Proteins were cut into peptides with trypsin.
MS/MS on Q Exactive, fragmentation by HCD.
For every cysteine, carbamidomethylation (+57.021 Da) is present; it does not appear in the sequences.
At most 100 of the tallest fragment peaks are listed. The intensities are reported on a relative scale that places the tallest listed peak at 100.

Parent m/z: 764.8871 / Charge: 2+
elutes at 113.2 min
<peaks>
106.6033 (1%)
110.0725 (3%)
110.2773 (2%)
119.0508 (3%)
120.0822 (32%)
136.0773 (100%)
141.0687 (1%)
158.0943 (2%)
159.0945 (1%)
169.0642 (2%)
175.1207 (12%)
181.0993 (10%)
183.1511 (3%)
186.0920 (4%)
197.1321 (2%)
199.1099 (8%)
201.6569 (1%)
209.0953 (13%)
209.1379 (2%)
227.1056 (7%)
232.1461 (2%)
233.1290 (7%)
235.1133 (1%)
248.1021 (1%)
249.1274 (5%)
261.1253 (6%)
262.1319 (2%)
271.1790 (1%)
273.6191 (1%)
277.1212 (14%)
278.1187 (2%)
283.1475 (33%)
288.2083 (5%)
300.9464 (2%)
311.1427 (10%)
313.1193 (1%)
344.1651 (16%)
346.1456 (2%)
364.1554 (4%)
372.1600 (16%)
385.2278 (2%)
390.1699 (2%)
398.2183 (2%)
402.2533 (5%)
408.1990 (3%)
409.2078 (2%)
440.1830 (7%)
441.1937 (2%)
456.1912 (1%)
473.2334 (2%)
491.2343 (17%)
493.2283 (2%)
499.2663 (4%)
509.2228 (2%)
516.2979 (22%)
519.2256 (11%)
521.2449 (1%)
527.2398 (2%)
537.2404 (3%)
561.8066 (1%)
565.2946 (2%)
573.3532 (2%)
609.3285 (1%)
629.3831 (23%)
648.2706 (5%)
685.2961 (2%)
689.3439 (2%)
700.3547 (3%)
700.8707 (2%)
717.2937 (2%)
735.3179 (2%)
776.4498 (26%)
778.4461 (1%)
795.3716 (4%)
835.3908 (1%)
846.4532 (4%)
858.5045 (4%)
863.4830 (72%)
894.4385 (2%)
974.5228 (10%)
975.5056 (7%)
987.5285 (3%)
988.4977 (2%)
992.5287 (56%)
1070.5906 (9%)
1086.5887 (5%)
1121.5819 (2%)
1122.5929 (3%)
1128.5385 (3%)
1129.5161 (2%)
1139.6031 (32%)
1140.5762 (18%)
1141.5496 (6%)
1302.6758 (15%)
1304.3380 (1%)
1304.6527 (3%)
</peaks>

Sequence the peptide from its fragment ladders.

Charge 2+ and m/z 764.8871 put the neutral mass of the precursor at 1527.760 Da.

y series, C-terminal residue first, counted from water plus a proton (19.018):
y1 175.1207: +156.1029 = R
y2 288.2083: +113.0876 = L/I
y3 402.2533: +114.0450 = N
y4 516.2979: +114.0446 = N
y5 629.3831: +113.0852 = L/I
y6 776.4498: +147.0667 = F
y7 863.4830: +87.0332 = S
y8 992.5287: +129.0457 = E
y9 1139.6031: +147.0744 = F
y10 1302.6758: +163.0727 = Y
Subtract the last y ion from the whole peptide (MH+): 226.09 = tentatively E + P, order unknown

Start at 1.007 (a proton) and follow the b series from the N-terminus:
b2 227.1056: +226.0983 = tentatively E + P, order unknown
b3 390.1699: +163.0643 = Y
b4 537.2404: +147.0705 = F

These steps get as far as [226.0983]YFESFLNNLR, leaving the gaps open. L stands for leucine or isoleucine, which have the same mass.

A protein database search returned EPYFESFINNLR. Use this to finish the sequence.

EP accounts for the 226.0983 gap (calc. 226.095).
Total: 1527.736 Da calculated, 1527.760 Da from the precursor.

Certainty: near certain
Peaks accounted for: F immonium (120.0822), Y immonium (136.0773), y1-NH3 (158.0943), y1 (175.1207), a2 (199.1099), b2-H2O (209.0953), b2 (227.1056), PY-CO internal (233.1290), FE-CO internal (249.1274), PY internal (261.1253), y2-NH3 (271.1790), FE internal (277.1212), YF-CO internal (283.1475), y2 (288.2083), YF internal (311.1427), FES-H2O internal (346.1456), FES internal (364.1554), b3-H2O (372.1600), y3-NH3 (385.2278), b3 (390.1699), y3 (402.2533), PYF internal (408.1990), y4-NH3 (499.2663), y4 (516.2979), b4-H2O (519.2256), b4 (537.2404), y5 (629.3831), b5-H2O (648.2706), y11^2+ (700.3547), b6-H2O (735.3179), y6 (776.4498), y7-NH3 (846.4532), y7 (863.4830), y8-H2O (974.5228), y8-NH3 (975.5056), y8 (992.5287), y9-H2O (1121.5819), y9-NH3 (1122.5929), y9 (1139.6031), y10 (1302.6758)